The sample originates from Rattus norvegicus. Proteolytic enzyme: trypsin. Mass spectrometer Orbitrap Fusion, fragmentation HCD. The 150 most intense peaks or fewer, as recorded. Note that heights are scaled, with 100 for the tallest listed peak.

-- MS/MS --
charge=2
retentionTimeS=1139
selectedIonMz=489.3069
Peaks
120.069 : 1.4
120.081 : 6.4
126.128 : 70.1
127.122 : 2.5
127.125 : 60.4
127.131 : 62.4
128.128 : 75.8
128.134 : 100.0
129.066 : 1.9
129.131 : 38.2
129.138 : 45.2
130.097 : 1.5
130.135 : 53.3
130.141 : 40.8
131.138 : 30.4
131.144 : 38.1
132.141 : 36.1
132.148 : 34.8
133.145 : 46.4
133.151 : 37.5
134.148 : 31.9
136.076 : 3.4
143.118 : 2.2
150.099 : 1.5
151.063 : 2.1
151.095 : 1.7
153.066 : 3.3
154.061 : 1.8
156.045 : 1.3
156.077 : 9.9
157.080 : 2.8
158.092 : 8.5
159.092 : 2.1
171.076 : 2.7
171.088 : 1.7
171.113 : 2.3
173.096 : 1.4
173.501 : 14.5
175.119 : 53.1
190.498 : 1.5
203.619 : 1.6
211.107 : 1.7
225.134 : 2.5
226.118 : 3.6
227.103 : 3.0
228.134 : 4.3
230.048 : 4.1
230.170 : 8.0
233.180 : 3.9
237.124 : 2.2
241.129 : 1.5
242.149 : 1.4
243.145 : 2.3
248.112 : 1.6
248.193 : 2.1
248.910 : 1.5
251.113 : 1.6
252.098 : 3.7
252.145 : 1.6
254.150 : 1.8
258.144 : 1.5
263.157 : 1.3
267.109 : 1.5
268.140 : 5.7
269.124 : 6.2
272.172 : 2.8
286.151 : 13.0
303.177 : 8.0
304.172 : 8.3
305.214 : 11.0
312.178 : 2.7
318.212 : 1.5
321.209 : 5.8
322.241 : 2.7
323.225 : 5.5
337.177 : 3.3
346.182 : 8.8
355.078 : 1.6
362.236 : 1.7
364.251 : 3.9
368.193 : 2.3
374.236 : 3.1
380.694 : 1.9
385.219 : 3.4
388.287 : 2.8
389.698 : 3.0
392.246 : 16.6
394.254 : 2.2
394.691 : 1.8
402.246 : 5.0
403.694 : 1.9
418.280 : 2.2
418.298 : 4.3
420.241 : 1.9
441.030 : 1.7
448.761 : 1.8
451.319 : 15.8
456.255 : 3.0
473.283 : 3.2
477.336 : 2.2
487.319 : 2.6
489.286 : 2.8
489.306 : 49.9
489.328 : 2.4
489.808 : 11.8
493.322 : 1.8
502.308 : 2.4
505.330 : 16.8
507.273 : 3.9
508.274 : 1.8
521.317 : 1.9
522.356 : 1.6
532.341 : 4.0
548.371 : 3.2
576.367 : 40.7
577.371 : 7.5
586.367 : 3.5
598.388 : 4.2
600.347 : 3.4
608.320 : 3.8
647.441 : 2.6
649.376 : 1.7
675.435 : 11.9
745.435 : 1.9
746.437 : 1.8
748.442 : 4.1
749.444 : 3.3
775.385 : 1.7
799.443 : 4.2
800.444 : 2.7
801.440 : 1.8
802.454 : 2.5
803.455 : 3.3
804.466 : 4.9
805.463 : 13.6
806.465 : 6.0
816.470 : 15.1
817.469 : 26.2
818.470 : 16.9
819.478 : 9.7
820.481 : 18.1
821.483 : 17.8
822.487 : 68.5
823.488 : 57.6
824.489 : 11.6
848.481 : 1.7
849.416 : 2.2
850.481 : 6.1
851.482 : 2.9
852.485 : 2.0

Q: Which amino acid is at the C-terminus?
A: Arginine, written R.

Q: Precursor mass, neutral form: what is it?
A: Computed: 976.599 Da. Method: (m/z − 1.00728) × 2.

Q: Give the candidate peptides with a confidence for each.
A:
#1 [TMTpro]-SLAVGAR, probability 90%

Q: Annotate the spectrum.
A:
175.119 y1
303.177 y3
402.246 y4
473.283 y5
586.367 y6
392.246 b1
505.330 b2
576.367 b3
675.435 b4
158.092 y1-17
286.151 y3-17
385.219 y4-17
456.255 y5-17
487.319 b2-18
364.251 a1
477.336 a2
548.371 a3
647.441 a4
489.306 precursor(2+)
228.134 internal AVG
305.214 tag ion
126.128 reporter ion
127.122 reporter ion
127.125 reporter ion
127.131 reporter ion
128.128 reporter ion
128.134 reporter ion
129.131 reporter ion
129.138 reporter ion
130.135 reporter ion
130.141 reporter ion
131.138 reporter ion
131.144 reporter ion
132.141 reporter ion
132.148 reporter ion
133.145 reporter ion
133.151 reporter ion
134.148 reporter ion
489.808 precursor(2+) iso1
577.371 b3 iso1

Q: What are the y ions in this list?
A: y1, y3, y4, y5 and y6.